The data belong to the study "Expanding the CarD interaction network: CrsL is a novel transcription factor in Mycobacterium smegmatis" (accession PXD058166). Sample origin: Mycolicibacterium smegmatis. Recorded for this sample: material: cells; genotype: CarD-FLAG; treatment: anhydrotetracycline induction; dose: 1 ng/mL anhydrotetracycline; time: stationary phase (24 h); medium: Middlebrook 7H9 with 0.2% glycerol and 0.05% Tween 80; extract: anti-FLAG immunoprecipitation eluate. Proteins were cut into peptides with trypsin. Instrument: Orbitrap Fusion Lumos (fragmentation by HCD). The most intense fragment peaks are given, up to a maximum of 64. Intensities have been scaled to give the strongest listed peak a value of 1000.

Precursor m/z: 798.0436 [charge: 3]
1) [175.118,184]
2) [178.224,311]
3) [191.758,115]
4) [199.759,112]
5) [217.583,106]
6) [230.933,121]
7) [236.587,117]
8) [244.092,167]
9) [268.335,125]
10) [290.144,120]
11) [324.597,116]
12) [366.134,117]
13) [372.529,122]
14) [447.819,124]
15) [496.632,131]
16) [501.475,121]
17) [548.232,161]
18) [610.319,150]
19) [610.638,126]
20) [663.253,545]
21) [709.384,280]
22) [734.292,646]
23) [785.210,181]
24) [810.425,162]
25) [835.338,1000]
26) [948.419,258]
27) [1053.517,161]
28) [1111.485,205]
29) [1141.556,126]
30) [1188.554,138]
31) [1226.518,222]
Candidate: KVEN[Ammonia-loss]GVVTDQIDYLTADEEDR, 0.70
Annotated peaks: y1 +R = 175.12, y2 +D = 290.14, y4 +EE = 548.23, y5 +D = 663.25, y6 +A = 734.29, y7 +T = 835.34, y8 +L = 948.42, y9 +Y = 1111.49, y10 +D = 1226.52, b6 = 610.32, b7 +V = 709.38, b8 +T = 810.43, b10 +DQ = 1053.52, internal-DQ = 244.09